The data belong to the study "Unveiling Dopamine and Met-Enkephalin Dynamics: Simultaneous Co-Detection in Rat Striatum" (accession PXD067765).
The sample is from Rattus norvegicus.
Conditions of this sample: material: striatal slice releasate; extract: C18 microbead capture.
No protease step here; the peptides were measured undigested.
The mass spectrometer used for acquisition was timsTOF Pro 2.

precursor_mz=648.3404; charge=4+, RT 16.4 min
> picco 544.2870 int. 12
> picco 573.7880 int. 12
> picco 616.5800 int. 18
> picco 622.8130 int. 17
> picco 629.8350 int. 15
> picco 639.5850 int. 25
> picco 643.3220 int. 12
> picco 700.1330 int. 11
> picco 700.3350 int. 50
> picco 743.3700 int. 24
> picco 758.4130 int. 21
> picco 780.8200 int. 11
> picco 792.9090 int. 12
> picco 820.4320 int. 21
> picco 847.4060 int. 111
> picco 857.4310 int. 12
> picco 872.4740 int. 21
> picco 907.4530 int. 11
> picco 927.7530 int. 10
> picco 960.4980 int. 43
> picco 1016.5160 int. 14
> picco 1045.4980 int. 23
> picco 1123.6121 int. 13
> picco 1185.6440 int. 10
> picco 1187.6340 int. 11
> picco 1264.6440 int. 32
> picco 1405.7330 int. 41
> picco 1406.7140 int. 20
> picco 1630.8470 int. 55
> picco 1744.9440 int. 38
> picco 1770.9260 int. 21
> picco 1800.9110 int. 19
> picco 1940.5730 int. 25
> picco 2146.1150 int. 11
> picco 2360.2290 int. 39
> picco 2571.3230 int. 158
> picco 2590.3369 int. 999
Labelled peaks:
2590.3369: p+
847.4060: b8+
1630.8470: y15+
700.3350: b7+
960.4980: b9+
872.4740: y16++
1800.9110: b17+
544.2870: y15+++
1187.6340: b11+
1185.6440: b22++
Best match: PLDPGGYFIINGSEKVLIAQEKMA - fairly confident
Elemental formula: C118H188N28O35S
Calculated monoisotopic mass: 2589.3513 Da
Share of listed intensity explained: 67%
Bonds covered: 6 of 23
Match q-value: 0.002
Protein match: DNA-directed RNA polymerase subunit beta (Polr2b, A6JCV0)
Residues: 178-201
Protein's organism: Rattus norvegicus